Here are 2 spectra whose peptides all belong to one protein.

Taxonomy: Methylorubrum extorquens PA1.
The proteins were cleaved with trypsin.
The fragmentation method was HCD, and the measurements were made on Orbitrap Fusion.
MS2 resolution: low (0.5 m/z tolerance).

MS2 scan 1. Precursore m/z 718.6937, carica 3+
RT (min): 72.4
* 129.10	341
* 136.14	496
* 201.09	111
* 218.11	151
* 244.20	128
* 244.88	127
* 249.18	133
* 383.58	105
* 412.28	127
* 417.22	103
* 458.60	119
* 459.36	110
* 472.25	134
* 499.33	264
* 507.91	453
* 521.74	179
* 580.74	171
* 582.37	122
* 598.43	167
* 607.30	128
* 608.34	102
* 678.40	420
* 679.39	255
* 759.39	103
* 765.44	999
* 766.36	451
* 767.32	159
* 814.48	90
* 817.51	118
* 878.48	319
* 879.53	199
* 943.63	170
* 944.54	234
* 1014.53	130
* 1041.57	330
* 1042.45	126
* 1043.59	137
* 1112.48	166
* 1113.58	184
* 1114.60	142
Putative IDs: {"VKDGVVTDEVAYLSAMEEAK": "near certain, 99%"}
Assigned peaks: y7 765.44, Y immonium 136.14, y7 isotope 766.36, y6 678.40, y1-H2O 129.10, y9 1041.57, y8 878.48, b5 499.33, y8 isotope 879.53, b11 1113.58, b9 943.63, b6 598.43, y10 1112.48, y2 218.11, b11 isotope 1114.60, b9 2+ 472.25, y5 607.30, y9 isotope 1042.45, y2-NH3 or b4 2+ 201.09, b8 814.48

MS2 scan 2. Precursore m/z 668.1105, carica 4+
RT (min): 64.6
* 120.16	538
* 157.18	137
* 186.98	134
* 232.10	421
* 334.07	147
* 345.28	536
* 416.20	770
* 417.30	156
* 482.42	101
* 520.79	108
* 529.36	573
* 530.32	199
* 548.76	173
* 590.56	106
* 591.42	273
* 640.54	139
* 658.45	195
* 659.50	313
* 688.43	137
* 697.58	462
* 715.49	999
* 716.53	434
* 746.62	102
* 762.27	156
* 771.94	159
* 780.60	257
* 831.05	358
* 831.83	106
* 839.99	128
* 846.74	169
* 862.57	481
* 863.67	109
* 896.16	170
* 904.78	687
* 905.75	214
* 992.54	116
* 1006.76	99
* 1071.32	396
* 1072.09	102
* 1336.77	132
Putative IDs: {"VGEPVKKGEIIADGPSTEFGELALGR": "near certain, 99%"}
Assigned peaks: y7 715.49, y4 416.20, b18 2+ 904.78, y5 529.36, F immonium 120.16, y3 345.28, y8 862.57, b14 2+ 697.58, y7 isotope 716.53, y2 232.10, b21 2+ 1071.32, b17-H2O 2+ 831.05, b16-H2O 2+ 780.60, y5 isotope 530.32, y6 658.45, y4 isotope 417.30, b2 157.18, b14-H2O 2+ 688.43, b13 1336.77, b17 2+ 839.99, y8 isotope 863.67, y11 2+ 590.56, b5 482.42, b20 2+ 1006.76

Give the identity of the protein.
DNA-directed RNA polymerase subunit beta (rpoB, A9W8N8).

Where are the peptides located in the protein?
VKDGVVTDEVAYLSAMEEAK (602-621), VGEPVKKGEIIADGPSTEFGELALGR (780-805).

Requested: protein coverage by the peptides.
The sequence coverage is 46 of 1376 residues, equal to 3%.